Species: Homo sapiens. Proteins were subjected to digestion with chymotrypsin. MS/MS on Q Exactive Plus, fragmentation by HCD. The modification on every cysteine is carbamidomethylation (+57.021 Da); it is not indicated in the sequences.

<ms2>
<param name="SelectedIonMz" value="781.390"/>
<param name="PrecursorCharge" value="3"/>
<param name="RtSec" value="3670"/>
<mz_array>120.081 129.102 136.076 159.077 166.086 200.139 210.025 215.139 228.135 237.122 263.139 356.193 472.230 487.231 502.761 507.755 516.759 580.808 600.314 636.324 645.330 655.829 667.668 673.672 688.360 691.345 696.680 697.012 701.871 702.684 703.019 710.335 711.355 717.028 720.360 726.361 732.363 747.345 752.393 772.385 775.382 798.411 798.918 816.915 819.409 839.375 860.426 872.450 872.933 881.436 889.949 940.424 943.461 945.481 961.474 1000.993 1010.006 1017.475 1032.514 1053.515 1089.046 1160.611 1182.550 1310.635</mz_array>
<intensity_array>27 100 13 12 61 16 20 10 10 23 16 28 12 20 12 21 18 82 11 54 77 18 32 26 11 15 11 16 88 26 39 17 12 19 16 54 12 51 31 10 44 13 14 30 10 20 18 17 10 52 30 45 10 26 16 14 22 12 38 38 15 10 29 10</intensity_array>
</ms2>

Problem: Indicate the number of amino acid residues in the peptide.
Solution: 20 amino acid residues.

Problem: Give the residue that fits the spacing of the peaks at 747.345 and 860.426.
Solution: The gap is 113.081, which matches leucine or isoleucine (L/I), residue mass 113.084.

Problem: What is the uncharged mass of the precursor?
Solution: 2341.148 Da, obtained as 3 × (m/z − 1.00728).

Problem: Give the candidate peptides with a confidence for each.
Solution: SREKMDLTAKELTEEKESAF
Estimated probability: 0.99
Next best: none in contention

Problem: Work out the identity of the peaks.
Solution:
m/z 701.87: b12^2
m/z 580.81: b10^2
m/z 645.33: b11^2
m/z 166.09: y1
m/z 636.32: b11-H2O^2
m/z 881.44: b15^2
m/z 747.35: b6
m/z 940.42: y8
m/z 775.38: parent-H2O^3
m/z 1032.51: b9
m/z 1053.52: y9
m/z 752.39: b13^2
m/z 816.92: b14^2
m/z 1182.55: y10
m/z 120.08: F immonium
m/z 945.48: b16^2
m/z 237.12: y2
m/z 1010.01: b17^2
m/z 507.76: b9-H2O^2
m/z 839.38: y7
m/z 655.83: y11^2
m/z 860.43: b7
m/z 516.76: b9^2
m/z 710.34: y6
m/z 961.47: b8
m/z 200.14: internal AK
m/z 1089.05: b19^2
m/z 691.35: y12^2
m/z 1000.99: b17-H2O^2
m/z 798.92: y14^2 iso1
m/z 798.41: y14^2
m/z 159.08: internal SA
m/z 943.46: b8-H2O
m/z 215.14: internal LT
m/z 1160.61: b10
m/z 1310.64: y11

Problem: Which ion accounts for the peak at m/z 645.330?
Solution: That's b11^2 at m/z 645.330, in other words the first 11 residues (SREKMDLTAKE), charge 2+.

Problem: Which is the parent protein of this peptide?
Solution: Malate dehydrogenase, cytoplasmic (MDH1, P40925), residues 309 to 328.

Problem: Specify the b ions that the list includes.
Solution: b6, b7, b8, b9, b10, b11, b12, b13, b14, b15, b16, b17 and b19.